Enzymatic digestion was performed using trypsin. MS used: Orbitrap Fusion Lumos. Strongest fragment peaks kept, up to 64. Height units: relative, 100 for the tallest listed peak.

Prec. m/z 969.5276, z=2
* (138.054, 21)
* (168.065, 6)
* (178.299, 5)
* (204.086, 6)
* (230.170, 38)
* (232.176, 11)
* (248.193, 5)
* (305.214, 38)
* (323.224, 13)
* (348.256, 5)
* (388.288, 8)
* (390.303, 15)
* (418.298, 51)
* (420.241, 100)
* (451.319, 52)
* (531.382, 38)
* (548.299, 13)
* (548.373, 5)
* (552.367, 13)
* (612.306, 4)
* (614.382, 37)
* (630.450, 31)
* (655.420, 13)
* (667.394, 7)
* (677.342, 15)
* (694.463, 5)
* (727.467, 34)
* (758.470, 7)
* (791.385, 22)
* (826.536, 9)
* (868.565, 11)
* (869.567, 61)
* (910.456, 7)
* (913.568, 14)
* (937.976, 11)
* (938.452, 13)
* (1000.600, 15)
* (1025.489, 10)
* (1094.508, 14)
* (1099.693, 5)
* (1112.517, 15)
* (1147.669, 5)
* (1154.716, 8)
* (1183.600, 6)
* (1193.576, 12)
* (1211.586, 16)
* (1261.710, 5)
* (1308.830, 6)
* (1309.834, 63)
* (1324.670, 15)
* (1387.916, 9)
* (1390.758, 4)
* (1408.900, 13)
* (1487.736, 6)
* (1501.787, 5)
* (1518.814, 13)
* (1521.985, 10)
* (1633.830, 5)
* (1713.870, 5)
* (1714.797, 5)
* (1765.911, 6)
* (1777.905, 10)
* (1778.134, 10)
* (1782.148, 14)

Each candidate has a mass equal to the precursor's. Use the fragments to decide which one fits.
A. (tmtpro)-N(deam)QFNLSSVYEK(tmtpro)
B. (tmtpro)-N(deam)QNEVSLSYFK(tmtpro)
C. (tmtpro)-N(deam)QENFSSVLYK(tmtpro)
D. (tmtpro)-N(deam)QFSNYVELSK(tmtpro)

Which one? C, (tmtpro)-N(deam)QENFSSVLYK(tmtpro).

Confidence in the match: secure, 99%
Fragment ions: 305.214 = cleaved tag; 420.241 = b1; 451.319 = y1; 548.299 = b2; 614.382 = y2; 677.342 = b3; 727.467 = y3; 791.385 = b4; 826.536 = y4; 910.456 = a5; 913.568 = y5; 938.452 = b5; 1000.600 = y6; 1025.489 = b6; 1094.508 = b7-18; 1112.517 = b7; 1147.669 = y7; 1193.576 = b8-18; 1211.586 = b8; 1261.710 = y8; 1324.670 = b9; 1390.758 = y9; 1487.736 = b10; 1501.787 = y10-17; 1518.814 = y10